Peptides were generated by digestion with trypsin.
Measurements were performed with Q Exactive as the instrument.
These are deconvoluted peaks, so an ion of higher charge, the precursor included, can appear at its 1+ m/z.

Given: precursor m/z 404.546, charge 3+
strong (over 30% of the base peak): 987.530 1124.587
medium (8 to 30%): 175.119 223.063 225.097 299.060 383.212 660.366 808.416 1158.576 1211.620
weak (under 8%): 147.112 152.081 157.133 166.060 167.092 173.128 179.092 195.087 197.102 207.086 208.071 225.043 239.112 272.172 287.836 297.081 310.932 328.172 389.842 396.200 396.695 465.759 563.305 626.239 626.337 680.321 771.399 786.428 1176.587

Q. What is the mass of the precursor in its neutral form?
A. From (m/z − 1.00728) × 3 we get 1210.616 Da.

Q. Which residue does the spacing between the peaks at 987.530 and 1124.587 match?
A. The observed gap, 137.057, agrees with the residue mass of histidine (H), 137.059.

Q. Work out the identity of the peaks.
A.
  987.530 y9
  1124.587 y10
  1211.620 precursor
  225.097 b2
  175.119 y1
  660.366 y6
  195.087 int HG
  197.102 a2
  167.092 int HG-CO
  328.172 int GNR
  465.759 y8++
  207.086 b2-H2O

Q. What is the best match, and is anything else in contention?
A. SHGNRPSTTVR (very strong)

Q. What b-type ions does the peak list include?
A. b2.

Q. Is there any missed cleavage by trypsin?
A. None.